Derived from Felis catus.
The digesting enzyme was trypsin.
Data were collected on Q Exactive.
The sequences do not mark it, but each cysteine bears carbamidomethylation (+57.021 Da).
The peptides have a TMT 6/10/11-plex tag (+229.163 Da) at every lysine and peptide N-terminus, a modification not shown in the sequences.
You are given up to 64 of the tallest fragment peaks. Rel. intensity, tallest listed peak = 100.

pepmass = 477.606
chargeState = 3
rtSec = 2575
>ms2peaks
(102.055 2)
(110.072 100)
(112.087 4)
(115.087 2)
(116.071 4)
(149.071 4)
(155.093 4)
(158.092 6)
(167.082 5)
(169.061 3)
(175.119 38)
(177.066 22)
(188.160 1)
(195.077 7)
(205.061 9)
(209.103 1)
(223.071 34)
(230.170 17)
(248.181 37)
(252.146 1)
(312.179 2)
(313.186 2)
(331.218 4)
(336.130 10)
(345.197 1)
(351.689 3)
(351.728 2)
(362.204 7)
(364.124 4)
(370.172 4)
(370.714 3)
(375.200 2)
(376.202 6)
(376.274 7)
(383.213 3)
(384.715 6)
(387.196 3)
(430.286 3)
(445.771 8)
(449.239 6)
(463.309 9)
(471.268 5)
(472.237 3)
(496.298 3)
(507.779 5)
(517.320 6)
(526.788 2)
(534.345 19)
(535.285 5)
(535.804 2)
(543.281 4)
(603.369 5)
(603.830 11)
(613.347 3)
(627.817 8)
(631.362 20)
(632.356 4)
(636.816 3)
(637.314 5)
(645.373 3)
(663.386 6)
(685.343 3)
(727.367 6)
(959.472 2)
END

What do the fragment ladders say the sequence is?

Precursor m/z 477.606, charge 3+, neutral mass 1429.796 Da.

Stepping through the y ions from the C-terminus, beginning from water plus a proton (19.018):
y1 376.274: +357.256 = K(+229.16)
y2 463.309: +87.035 = S
y3 534.345: +71.036 = A
y4 663.386: +129.041 = E
Remaining mass between the last y ion and MH+: 767.42 = unidentified residues

Take a proton (1.007) as the start and read the b series from the N-terminus:
b1 331.218: +330.211 = T with the terminal +229.16
b2 430.286: +99.068 = V
b3 517.320: +87.034 = S
b4 631.362: +114.042 = N

Joining the ladders at b 631.362 and y 663.386: 137.06 = H

Record: peptide TVSNHEASK, matched; mass 1429.793 Da, calculated.

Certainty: 0.99
Matched peaks: 102.055 (imm(E)), 110.072 (imm(H)), 230.170 (whole tag), 331.218 (b1), 376.202 (b5-17^2), 376.274 (y1), 384.715 (b5^2), 430.286 (b2), 449.239 (b6^2), 463.309 (y2), 517.320 (b3), 534.345 (y3), 603.369 (a4), 613.347 (b4-18), 631.362 (b4), 645.373 (y4-18), 663.386 (y4)